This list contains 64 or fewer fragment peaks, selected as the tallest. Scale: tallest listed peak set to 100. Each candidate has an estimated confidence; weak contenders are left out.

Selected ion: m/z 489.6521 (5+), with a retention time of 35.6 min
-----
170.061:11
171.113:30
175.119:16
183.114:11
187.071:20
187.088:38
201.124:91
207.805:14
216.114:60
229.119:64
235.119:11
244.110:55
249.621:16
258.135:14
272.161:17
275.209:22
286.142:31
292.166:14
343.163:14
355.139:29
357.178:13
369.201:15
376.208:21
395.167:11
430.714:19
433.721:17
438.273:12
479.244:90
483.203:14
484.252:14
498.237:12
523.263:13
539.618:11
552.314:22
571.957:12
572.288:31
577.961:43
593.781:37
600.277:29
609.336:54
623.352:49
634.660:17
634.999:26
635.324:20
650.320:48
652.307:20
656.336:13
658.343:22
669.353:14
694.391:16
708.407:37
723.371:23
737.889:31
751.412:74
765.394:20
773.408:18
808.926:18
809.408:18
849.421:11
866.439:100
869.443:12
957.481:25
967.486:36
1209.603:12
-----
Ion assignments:
275.209: y2+
438.273: y3+
552.314: y4+
623.352: y5+
694.391: y6+
751.412: y7+
376.208: y7++
866.439: y8+
433.721: y8++
967.486: y9+
484.252: y9++
1209.603: y11+
669.353: y12++
737.889: y13++
773.408: y14++
808.926: y15++
539.618: y15+++
577.961: y16+++
634.660: y18+++
658.343: y19+++
229.119: b2+
286.142: b3+
600.277: b6+
849.421: y8-NH3+
201.124: a2+
572.288: a6+
171.113: internal GI
187.071: internal EG
216.114: internal GW-CO
244.110: internal GW
292.166: internal YK
357.178: internal AGID
395.167: internal DAAH
634.999: y18+++ iso1
Ranking:
1. VEGWAGIDAAHKEITDGAANYKK: confident, 99%
Formula: C108H166N30O35
Mass error: +4.5 ppm
Share of listed intensity explained: 60%
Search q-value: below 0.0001
From protein: Inorganic pyrophosphatase (ppa, A0A1R1JFB5)
Protein positions: 153-175
Neutral mass: 2443.224 Da
Order not fixed by the main ion series: V1-E2, E13-I14

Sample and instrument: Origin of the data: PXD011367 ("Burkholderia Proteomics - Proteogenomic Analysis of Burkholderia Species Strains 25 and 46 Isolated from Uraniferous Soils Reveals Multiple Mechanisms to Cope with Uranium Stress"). Species of origin: Burkholderia sp. H5.7(2011). Sample details: strain: SRS-46; genome: SAMN08567954; material: cells; treatment: untreated (no uranium); dose: 0 µM uranium; time: 1 day; medium: 4 M medium with 0.04% yeast extract. The digest was prepared with trypsin. For these measurements the instrument was Q Exactive.